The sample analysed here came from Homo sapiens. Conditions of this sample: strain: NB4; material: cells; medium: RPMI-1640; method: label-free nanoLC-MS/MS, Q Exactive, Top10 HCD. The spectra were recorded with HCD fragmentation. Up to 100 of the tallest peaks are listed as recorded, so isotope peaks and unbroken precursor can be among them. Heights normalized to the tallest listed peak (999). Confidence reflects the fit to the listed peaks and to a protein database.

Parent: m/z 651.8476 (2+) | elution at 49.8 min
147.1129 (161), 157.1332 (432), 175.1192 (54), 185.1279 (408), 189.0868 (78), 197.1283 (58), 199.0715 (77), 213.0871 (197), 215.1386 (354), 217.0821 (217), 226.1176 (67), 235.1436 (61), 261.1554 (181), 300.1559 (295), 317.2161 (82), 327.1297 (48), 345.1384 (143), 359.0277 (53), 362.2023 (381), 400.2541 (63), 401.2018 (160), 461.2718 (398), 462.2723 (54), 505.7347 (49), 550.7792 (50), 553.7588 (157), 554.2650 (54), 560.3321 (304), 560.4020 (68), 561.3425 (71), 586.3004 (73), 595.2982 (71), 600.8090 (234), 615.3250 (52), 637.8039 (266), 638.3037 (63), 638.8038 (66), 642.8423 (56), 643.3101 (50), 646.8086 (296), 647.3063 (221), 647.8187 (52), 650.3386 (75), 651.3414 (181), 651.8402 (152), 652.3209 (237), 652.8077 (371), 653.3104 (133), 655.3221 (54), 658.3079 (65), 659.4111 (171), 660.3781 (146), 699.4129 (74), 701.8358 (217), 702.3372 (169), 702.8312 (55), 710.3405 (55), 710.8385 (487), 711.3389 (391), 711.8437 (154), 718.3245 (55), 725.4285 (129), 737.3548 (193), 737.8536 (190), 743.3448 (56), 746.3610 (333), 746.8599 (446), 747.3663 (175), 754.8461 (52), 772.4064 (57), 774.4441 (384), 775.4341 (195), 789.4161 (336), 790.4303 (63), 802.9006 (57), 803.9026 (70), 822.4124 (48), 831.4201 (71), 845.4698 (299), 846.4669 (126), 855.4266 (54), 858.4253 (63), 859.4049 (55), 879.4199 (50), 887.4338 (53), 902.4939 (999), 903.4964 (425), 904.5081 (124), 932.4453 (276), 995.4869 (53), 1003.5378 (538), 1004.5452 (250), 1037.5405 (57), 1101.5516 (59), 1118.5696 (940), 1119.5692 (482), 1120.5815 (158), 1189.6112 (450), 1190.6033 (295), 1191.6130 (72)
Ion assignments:
147.11 y1 +K
261.16 y3 +GG
362.20 y4 +T
461.27 y5 +V
560.33 y6 +V
659.41 y7 +V
774.44 y8 +N[+0.9840]
845.47 y9 +A
902.49 y10 +G
1003.54 y11 +T
1118.57 y12 +D
1189.61 y13 +A
595.30 y13²⁺
185.13 b2 +IA
300.16 b3 +D
401.20 b4 +T
743.34 b8
1101.55 y12-NH3
550.78 y12-H2O²⁺
586.30 y13-H2O²⁺
157.13 a2
642.84 precursor-H2O²⁺
189.09 int(DT-CO)
199.07 int(DT-H2O)
217.08 int(DT)
345.14 int(ADTG)
462.27 y5 13C
846.47 y9 13C
903.50 y10 13C
1004.55 y11 13C
1119.57 y12 13C
1120.58 y12 13C2
Proposed peptide: IADTGAN[+0.9840]VVVTGGK
Conf.: 99%
Modifications: deamidation on N7
Elemental formula: C55H95N15O21
Theoretical neutral mass: 1301.6827 Da
Precursor error: -1.6 ppm
Explained intensity: 49%
Protein match: T-complex protein 1 subunit theta (CCT8, P50990)
Organism: Homo sapiens
Precursor neutral mass: 1301.681 Da